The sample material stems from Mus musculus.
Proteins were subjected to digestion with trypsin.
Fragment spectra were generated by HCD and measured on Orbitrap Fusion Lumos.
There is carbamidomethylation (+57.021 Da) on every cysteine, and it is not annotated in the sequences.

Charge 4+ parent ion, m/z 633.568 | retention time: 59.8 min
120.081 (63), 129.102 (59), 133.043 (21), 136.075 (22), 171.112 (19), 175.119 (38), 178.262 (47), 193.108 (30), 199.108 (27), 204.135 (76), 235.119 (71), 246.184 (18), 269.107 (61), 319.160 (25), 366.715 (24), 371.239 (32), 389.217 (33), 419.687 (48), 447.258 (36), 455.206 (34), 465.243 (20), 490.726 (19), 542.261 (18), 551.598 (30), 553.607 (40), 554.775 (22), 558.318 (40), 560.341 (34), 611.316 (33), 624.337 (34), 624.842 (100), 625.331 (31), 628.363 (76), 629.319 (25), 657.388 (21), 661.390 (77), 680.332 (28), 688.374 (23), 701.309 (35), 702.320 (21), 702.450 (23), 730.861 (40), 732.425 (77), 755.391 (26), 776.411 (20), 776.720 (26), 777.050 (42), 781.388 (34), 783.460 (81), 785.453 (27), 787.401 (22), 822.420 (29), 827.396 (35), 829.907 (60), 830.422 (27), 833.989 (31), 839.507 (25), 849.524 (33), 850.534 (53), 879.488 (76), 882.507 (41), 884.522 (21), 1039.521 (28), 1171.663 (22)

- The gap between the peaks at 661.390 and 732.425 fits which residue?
  For a gap of 71.035, the match is alanine (A), with residue mass 71.037.

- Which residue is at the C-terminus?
  Lysine, i.e. K.

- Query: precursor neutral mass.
  It comes to 2530.243 Da, via (m/z − 1.00728) × 4.

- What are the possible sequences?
  1. HMGLFDHAAKIEAACFATIKDGK, 99%

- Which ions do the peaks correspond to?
  204.135: y2 +GK, 319.160: y3 +D, 447.258: y4 +K, 560.341: y5 +I, 661.390: y6 +T, 732.425: y7 +A, 366.715: y7^2, 879.488: y8 +F, 1039.521: y9 +C, 776.411: y14^2, 269.107: b2 +HM, 701.309: b6, 419.687: b7^2 +H, 455.206: b8^2 +A, 490.726: b9^2 +A, 554.775: b10^2 +K, 611.316: b11^2 +I, 551.598: b15^3, 776.720: b21^3, 129.102: y1-H2O, 629.319: p-NH3^4, 120.081: Imm-F, 133.043: Imm-C(cam), 777.050: b21^3 M+1

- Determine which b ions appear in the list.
  b2, b6, b7, b8, b9, b10, b11, b15 and b21.

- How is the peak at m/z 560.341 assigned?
  The peak at m/z 560.341 is the ion y5, which here means the last 5 residues (IKDGK), charge 1+.